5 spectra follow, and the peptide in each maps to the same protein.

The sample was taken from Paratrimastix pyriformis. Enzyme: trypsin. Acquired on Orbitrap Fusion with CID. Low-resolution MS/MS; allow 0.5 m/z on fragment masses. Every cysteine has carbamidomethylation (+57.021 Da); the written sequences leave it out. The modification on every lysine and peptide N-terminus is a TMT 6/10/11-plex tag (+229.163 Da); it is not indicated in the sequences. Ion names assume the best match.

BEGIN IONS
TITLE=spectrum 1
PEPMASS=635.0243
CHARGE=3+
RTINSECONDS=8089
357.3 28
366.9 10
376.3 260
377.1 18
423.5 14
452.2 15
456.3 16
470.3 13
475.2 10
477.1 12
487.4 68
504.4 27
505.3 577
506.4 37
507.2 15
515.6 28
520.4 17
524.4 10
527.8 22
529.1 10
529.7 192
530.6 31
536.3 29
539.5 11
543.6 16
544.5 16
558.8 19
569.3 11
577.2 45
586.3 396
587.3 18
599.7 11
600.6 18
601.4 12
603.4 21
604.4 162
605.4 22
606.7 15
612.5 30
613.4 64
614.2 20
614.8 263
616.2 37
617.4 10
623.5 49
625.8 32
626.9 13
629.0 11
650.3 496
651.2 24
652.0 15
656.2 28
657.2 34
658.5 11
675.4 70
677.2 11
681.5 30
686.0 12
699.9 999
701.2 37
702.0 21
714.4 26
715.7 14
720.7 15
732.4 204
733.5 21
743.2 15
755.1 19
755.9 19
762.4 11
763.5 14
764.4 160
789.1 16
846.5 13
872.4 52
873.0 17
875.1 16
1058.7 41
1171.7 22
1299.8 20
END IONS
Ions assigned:
  376.3 y1
  377.1 y1+i
  505.3 y2
  506.4 y2+i
  529.7 b7²⁺
  586.3 b8²⁺
  604.4 y3
  605.4 y3+i
  614.8 b9²⁺
  650.3 b10²⁺
  675.4 y4
  699.9 b11²⁺
  714.4 y5-H2O
  732.4 y5
  733.5 y5+i
  764.4 b12²⁺
  872.4 b6
  1058.7 b7
  1171.7 b8
  1299.8 b10
Likeliest peptide: TSPVEEWLGAVEK (confidence 99%)

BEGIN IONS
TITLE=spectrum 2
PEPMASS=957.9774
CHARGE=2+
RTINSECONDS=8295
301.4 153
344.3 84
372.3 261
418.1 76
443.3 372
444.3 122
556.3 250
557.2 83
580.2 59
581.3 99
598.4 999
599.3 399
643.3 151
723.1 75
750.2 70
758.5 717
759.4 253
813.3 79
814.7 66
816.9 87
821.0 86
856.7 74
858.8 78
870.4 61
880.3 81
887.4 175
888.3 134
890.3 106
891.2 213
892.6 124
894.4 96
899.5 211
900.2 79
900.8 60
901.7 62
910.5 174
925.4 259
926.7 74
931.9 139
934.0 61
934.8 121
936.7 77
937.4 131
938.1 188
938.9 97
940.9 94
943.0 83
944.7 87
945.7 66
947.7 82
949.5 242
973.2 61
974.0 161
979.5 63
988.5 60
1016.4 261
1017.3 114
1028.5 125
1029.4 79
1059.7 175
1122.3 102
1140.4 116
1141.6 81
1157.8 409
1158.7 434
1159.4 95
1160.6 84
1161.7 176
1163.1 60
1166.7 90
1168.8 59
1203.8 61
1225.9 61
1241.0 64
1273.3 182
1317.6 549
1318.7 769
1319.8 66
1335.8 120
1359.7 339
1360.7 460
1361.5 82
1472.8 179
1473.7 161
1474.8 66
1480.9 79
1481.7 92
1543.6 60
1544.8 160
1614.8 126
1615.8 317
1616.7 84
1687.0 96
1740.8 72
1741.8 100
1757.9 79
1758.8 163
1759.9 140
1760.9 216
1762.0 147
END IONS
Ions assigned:
  344.3 a2
  372.3 b2
  443.3 b3
  444.3 b3+i
  556.3 b4
  557.2 b4+i
  581.3 y4-NH3
  598.4 y4
  599.3 y4+i
  643.3 b5
  758.5 b6
  759.4 b6+i
  887.4 b7
  899.5 y6
  988.5 a8
  1016.4 b8
  1017.3 b8+i
  1028.5 y7
  1029.4 y7+i
  1157.8 y8
  1317.6 b10
  1359.7 y10
  1472.8 y11
  1473.7 y11+i
  1480.9 b11
  1543.6 y12
  1614.8 y13
  1740.8 b13
Likeliest peptide: AAAISDEEWDYFLR (confidence 99%)

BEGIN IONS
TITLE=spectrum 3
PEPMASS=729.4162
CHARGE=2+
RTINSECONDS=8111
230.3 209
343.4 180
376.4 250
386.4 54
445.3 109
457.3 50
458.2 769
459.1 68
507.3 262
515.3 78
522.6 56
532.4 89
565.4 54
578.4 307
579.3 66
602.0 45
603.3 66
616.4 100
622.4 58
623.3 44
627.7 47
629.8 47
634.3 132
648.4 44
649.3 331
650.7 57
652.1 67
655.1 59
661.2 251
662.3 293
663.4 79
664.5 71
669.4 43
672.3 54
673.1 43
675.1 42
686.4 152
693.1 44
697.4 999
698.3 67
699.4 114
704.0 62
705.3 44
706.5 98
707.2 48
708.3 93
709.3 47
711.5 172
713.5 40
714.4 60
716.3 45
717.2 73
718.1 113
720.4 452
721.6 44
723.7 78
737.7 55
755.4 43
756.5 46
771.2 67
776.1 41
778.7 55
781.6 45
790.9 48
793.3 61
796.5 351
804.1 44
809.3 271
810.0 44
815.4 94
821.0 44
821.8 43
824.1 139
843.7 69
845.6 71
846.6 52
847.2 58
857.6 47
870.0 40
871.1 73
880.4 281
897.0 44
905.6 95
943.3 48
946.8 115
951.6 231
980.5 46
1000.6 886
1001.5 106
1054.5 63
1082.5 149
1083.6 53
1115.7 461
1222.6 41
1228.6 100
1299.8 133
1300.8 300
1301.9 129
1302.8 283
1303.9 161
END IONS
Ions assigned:
  343.4 b1
  376.4 y1
  458.2 b2
  459.1 b2+i
  507.3 y2
  515.3 b3
  578.4 y3
  579.3 y3+i
  649.3 y4
  662.3 b4
  663.4 b4+i
  720.4 parent-H2O²⁺
  796.5 y5
  809.3 b5
  880.4 b6
  951.6 b7
  1000.6 y7
  1001.5 y7+i
  1082.5 b8
  1083.6 b8+i
  1115.7 y8
Likeliest peptide: IDGFFAAMK (confidence 99%)

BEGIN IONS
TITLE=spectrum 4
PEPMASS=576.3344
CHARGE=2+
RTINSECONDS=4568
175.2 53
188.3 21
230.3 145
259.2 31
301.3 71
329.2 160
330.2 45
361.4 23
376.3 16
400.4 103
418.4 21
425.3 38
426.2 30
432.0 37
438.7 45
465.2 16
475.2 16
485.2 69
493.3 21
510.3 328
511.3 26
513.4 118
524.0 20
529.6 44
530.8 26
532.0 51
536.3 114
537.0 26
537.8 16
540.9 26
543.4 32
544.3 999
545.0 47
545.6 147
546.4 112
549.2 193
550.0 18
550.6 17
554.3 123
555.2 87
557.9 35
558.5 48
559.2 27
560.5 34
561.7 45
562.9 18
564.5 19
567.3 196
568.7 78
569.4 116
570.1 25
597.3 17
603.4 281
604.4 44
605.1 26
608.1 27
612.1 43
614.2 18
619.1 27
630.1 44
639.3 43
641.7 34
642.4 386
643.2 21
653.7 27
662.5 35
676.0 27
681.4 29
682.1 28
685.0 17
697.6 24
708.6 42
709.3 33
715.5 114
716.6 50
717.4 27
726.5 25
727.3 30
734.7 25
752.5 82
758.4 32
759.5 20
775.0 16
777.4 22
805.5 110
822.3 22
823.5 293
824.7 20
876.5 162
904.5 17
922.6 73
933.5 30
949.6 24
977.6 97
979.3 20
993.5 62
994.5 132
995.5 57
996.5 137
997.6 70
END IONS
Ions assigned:
  175.2 y1
  259.2 y2-NH3
  301.3 a1
  329.2 b1
  400.4 b2
  493.3 y4-NH3
  510.3 y4
  511.3 y4+i
  513.4 b3
  567.3 parent-H2O²⁺
  639.3 y5
  642.4 b4
  643.2 b4+i
  752.5 y6
  805.5 b5
  823.5 y7
  876.5 b6
  949.6 a7
  977.6 b7
Likeliest peptide: VALEYATR (confidence 99%)

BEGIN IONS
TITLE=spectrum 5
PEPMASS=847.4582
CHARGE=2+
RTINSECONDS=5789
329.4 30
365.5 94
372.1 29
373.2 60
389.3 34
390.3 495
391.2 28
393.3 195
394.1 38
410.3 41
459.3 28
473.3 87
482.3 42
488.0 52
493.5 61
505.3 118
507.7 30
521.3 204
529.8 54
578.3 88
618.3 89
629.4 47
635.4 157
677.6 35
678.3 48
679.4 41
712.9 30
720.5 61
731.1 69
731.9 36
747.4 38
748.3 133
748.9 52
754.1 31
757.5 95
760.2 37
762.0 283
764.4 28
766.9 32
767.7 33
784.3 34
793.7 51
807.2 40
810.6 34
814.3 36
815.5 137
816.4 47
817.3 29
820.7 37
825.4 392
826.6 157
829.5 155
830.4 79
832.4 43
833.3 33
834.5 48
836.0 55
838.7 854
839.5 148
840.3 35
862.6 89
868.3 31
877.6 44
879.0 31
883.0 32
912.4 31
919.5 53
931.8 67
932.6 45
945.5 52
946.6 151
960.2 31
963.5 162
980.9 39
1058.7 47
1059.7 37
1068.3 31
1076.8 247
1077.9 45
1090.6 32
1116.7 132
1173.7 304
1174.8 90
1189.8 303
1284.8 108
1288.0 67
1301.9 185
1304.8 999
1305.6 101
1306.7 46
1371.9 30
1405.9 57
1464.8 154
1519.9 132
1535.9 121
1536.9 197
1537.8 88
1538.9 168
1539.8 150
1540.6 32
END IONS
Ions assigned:
  373.2 y3-NH3
  390.3 y3
  391.2 y3+i
  393.3 b1
  394.1 b1+i
  493.5 a2
  505.3 y4
  521.3 b2
  578.3 b3
  618.3 y5 or b4-NH3
  635.4 b4
  720.5 a5
  815.5 y7-NH3
  816.4 y7-NH3+i
  832.4 y7
  838.7 parent-H2O²⁺
  862.6 b6
  946.6 y8
  963.5 b7
  1058.7 b8-H2O
  1076.8 b8
  1077.9 b8+i
  1116.7 y10
  1173.7 y11
  1174.8 y11+i
  1189.8 b9
  1284.8 y12-NH3
  1301.9 y12
  1304.8 b10
  1405.9 b11
  1519.9 b12
Likeliest peptide: YQGGINTLIDTNR (confidence 99%)

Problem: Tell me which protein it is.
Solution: Dynein heavy chain 6 (PAPYR_5075, A0ABQ8UIG7).